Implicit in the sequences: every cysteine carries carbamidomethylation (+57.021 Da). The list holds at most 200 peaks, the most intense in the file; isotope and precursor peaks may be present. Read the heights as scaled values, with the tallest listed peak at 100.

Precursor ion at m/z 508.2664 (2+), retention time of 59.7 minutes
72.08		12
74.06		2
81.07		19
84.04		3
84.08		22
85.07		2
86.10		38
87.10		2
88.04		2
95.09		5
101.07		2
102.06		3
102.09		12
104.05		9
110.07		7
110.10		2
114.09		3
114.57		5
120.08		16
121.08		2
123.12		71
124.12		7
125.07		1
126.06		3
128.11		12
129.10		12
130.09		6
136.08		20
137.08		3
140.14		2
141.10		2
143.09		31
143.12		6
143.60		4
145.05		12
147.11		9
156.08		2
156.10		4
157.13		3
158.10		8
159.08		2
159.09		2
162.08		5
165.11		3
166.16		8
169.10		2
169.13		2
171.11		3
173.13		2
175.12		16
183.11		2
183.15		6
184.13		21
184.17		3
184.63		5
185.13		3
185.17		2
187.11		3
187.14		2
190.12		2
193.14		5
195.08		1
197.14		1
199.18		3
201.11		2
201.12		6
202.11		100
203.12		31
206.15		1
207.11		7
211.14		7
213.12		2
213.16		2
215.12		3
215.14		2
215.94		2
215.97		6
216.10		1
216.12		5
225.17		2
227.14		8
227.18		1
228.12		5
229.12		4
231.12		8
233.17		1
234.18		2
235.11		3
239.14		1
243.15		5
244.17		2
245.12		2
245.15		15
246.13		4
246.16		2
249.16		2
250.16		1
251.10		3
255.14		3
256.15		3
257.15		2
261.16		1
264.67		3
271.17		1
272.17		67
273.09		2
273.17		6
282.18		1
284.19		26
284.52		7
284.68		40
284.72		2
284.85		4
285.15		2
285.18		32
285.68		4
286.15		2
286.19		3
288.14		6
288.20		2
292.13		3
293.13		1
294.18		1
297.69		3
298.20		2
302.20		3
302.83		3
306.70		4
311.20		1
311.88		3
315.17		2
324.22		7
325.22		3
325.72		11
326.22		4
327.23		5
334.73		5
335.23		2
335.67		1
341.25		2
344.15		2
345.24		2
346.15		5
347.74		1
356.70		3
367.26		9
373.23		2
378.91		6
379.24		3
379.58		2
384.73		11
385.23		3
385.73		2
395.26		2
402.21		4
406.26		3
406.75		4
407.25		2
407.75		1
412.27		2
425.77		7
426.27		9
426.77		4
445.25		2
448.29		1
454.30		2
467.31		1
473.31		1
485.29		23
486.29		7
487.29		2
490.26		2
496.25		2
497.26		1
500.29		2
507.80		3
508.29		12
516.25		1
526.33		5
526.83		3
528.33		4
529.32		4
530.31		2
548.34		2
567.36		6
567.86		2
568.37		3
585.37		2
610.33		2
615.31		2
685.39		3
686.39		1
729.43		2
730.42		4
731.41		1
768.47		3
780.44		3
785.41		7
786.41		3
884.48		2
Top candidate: MVGLDIDPR - 95%
PTMs: none
Molecular formula: C43H74N12O14S
Precursor error: +1.4 ppm
Share of listed intensity explained: 17%
Backbone bonds with an ion: 6 of 8
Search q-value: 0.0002
Precursor neutral mass: 1014.518 Da
Order not shown by the fragments: D5-D7
Interpreted peaks:
m/z 175.12: y1
m/z 272.17: y2
m/z 615.31: y5
m/z 785.41: y7
m/z 884.48: y8
m/z 231.12: b2
m/z 288.14: b3
m/z 255.14: y2-17
m/z 203.12: a2
m/z 72.08: Imm-V
m/z 86.10: Imm-L/I
m/z 88.04: Imm-D
m/z 104.05: Imm-M
m/z 87.10: Imm-L/I 13C
m/z 273.17: y2 13C

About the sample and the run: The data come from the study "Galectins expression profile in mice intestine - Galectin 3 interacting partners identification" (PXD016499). Sample origin: Mus musculus. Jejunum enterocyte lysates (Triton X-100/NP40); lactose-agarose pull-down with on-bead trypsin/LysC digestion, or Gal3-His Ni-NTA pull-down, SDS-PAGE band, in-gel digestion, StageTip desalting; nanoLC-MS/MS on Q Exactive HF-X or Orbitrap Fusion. Digestion protease: trypsin. Precursor fragmentation: HCD.